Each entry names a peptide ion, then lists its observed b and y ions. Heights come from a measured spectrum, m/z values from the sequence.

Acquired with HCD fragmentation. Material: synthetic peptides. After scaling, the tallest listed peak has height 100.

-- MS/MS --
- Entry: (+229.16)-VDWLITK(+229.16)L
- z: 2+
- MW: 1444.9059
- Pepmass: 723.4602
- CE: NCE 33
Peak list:
mz 329.24 | rel 35 | ion b1
mz 444.27 | rel 100 | ion b2
mz 489.36 | rel 16 | ion y2
mz 590.41 | rel 37 | ion y3
mz 630.34 | rel 25 | ion b3
mz 657.91 | rel 51 | ion b7 2+
mz 703.49 | rel 40 | ion y4
mz 743.43 | rel 34 | ion b4
mz 816.58 | rel 21 | ion y5
mz 856.51 | rel 25 | ion b5
mz 957.56 | rel 8 | ion b6
mz 1002.65 | rel 51 | ion y6
mz 1117.68 | rel 30 | ion y7

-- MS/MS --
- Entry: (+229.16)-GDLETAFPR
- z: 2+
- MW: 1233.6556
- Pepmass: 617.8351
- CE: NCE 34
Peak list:
mz 175.12 | rel 33 | ion y1
mz 272.17 | rel 33 | ion y2
mz 402.22 | rel 100 | ion b2
mz 591.32 | rel 50 | ion y5
mz 644.35 | rel 50 | ion b4
mz 745.39 | rel 33 | ion b5
mz 816.43 | rel 67 | ion b6
mz 833.45 | rel 50 | ion y7
mz 963.50 | rel 50 | ion b7

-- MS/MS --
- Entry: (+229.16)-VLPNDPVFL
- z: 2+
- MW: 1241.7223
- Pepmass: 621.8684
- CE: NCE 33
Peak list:
mz 132.10 | rel 2 | ion y1
mz 279.17 | rel 53 | ion y2
mz 329.24 | rel 7 | ion b1
mz 442.32 | rel 39 | ion b2
mz 475.29 | rel 4 | ion y4
mz 653.42 | rel 12 | ion b4
mz 768.45 | rel 100 | ion b5
mz 865.50 | rel 6 | ion b6
mz 964.57 | rel 45 | ion b7
mz 1111.63 | rel 1 | ion b8

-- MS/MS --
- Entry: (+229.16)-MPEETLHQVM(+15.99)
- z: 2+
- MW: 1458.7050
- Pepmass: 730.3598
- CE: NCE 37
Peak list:
mz 166.05 | rel 16 | ion y1
mz 265.12 | rel 5 | ion y2
mz 361.21 | rel 32 | ion b1
mz 393.18 | rel 2 | ion y3
mz 530.24 | rel 6 | ion y4
mz 534.27 | rel 21 | ion b7 2+
mz 587.31 | rel 13 | ion b3
mz 598.30 | rel 25 | ion b8 2+
mz 647.84 | rel 4 | ion b9 2+
mz 716.35 | rel 34 | ion b4
mz 817.40 | rel 80 | ion b5
mz 930.48 | rel 100 | ion b6
mz 1067.54 | rel 9 | ion b7

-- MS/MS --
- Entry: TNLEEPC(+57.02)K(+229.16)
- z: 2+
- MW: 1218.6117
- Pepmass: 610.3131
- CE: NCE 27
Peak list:
mz 216.10 | rel 29 | ion b2
mz 329.18 | rel 15 | ion b3
mz 376.28 | rel 6 | ion y1
mz 381.70 | rel 2 | ion y4 2+
mz 458.22 | rel 12 | ion b4
mz 502.77 | rel 3 | ion y6 2+
mz 536.31 | rel 4 | ion y2
mz 587.27 | rel 15 | ion b5
mz 633.36 | rel 100 | ion y3
mz 762.40 | rel 20 | ion y4
mz 891.44 | rel 13 | ion y5
mz 1004.53 | rel 2 | ion y6

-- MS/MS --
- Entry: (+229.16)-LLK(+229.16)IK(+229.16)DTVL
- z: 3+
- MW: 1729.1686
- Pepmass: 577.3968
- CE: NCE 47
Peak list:
mz 132.10 | rel 4 | ion y1
mz 231.17 | rel 28 | ion y2
mz 343.25 | rel 100 | ion b1
mz 407.30 | rel 38 | ion b3 2+
mz 456.34 | rel 48 | ion b2
mz 463.84 | rel 12 | ion b4 2+
mz 637.93 | rel 4 | ion y7 2+
mz 642.47 | rel 2 | ion b5 2+
mz 694.47 | rel 7 | ion y8 2+
mz 699.99 | rel 8 | ion b6 2+
mz 804.50 | rel 22 | ion y5
mz 813.60 | rel 9 | ion b3
mz 917.59 | rel 9 | ion y6

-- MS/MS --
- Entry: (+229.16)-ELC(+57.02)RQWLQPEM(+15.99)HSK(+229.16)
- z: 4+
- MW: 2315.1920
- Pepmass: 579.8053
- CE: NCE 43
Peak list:
mz 300.69 | rel 21 | ion y3 2+
mz 359.21 | rel 16 | ion b1
mz 374.20 | rel 3 | ion y4 2+
mz 376.28 | rel 41 | ion y1
mz 394.72 | rel 15 | ion b4 2+
mz 458.75 | rel 18 | ion b5 2+
mz 463.31 | rel 100 | ion y2
mz 472.30 | rel 9 | ion b2
mz 487.25 | rel 3 | ion y6 2+
mz 551.79 | rel 36 | ion b6 2+
mz 600.37 | rel 16 | ion y3
mz 608.33 | rel 35 | ion b7 2+
mz 632.33 | rel 5 | ion b3
mz 672.36 | rel 45 | ion b8 2+
mz 720.88 | rel 4 | ion b9 2+
mz 747.40 | rel 1 | ion y4
mz 785.41 | rel 15 | ion b10 2+
mz 788.43 | rel 2 | ion b4
mz 1102.57 | rel 1 | ion b6
mz 1215.65 | rel 3 | ion b7
mz 1343.71 | rel 2 | ion b8

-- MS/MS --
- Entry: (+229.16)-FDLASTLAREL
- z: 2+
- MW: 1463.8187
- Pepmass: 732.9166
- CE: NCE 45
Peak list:
mz 132.10 | rel 5 | ion y1
mz 377.24 | rel 19 | ion b1
mz 417.25 | rel 9 | ion y3
mz 488.28 | rel 8 | ion y4
mz 492.27 | rel 100 | ion b2
mz 601.37 | rel 6 | ion y5
mz 602.85 | rel 3 | ion b9 2+
mz 605.35 | rel 46 | ion b3
mz 676.39 | rel 57 | ion b4
mz 702.41 | rel 5 | ion y6
mz 763.42 | rel 28 | ion b5
mz 789.45 | rel 4 | ion y7
mz 860.48 | rel 25 | ion y8
mz 864.47 | rel 21 | ion b6
mz 973.57 | rel 28 | ion y9
mz 977.55 | rel 4 | ion b7
mz 1048.59 | rel 4 | ion b8
mz 1088.59 | rel 7 | ion y10

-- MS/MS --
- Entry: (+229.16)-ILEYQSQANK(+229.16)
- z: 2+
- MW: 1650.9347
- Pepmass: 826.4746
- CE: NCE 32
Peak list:
mz 343.25 | rel 100 | ion b1
mz 376.28 | rel 44 | ion y1
mz 456.34 | rel 53 | ion b2
mz 490.32 | rel 40 | ion y2
mz 561.36 | rel 49 | ion y3
mz 585.38 | rel 91 | ion b3
mz 689.41 | rel 24 | ion y4
mz 748.44 | rel 37 | ion b4
mz 776.45 | rel 58 | ion y5
mz 876.50 | rel 36 | ion b5
mz 904.50 | rel 33 | ion y6
mz 963.53 | rel 19 | ion b6
mz 1067.57 | rel 55 | ion y7
mz 1091.59 | rel 24 | ion b7
mz 1162.63 | rel 19 | ion b8
mz 1196.61 | rel 36 | ion y8
mz 1276.67 | rel 10 | ion b9
mz 1309.69 | rel 64 | ion y9

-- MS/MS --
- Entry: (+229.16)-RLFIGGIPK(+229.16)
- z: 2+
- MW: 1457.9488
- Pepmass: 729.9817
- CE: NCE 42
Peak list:
mz 376.28 | rel 26 | ion y1
mz 386.27 | rel 30 | ion b1
mz 437.28 | rel 4 | ion b6 2+
mz 473.33 | rel 100 | ion y2
mz 499.36 | rel 4 | ion b2
mz 586.41 | rel 4 | ion y3
mz 646.42 | rel 6 | ion b3
mz 700.46 | rel 14 | ion y5
mz 759.51 | rel 2 | ion b4
mz 813.54 | rel 5 | ion y6
mz 816.53 | rel 3 | ion b5
mz 873.55 | rel 14 | ion b6
mz 960.61 | rel 3 | ion y7
mz 986.63 | rel 5 | ion b7
mz 1073.69 | rel 2 | ion y8

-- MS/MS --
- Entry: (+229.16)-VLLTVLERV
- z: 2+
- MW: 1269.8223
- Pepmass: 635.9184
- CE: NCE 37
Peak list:
mz 118.09 | rel 3 | ion y1
mz 274.19 | rel 55 | ion y2
mz 329.24 | rel 100 | ion b1
mz 403.23 | rel 6 | ion y3
mz 442.32 | rel 57 | ion b2
mz 516.31 | rel 10 | ion y4
mz 555.41 | rel 42 | ion b3
mz 577.38 | rel 52 | ion b8 2+
mz 615.38 | rel 10 | ion y5
mz 656.45 | rel 70 | ion b4
mz 716.43 | rel 24 | ion y6
mz 755.52 | rel 61 | ion b5
mz 829.51 | rel 28 | ion y7
mz 868.61 | rel 27 | ion b6
mz 942.60 | rel 64 | ion y8
mz 997.65 | rel 22 | ion b7

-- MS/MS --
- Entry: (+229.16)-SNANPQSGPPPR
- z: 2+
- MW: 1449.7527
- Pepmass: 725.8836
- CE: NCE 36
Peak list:
mz 175.12 | rel 10 | ion y1
mz 317.20 | rel 20 | ion b1
mz 431.25 | rel 25 | ion b2
mz 466.28 | rel 30 | ion y4
mz 502.28 | rel 26 | ion b3
mz 523.30 | rel 19 | ion y5
mz 610.33 | rel 21 | ion y6
mz 616.33 | rel 100 | ion b4
mz 835.44 | rel 81 | ion y8
mz 841.44 | rel 24 | ion b6
mz 928.47 | rel 24 | ion b7
mz 949.48 | rel 36 | ion y9
mz 985.49 | rel 84 | ion b8
mz 1020.52 | rel 26 | ion y10
mz 1134.57 | rel 32 | ion y11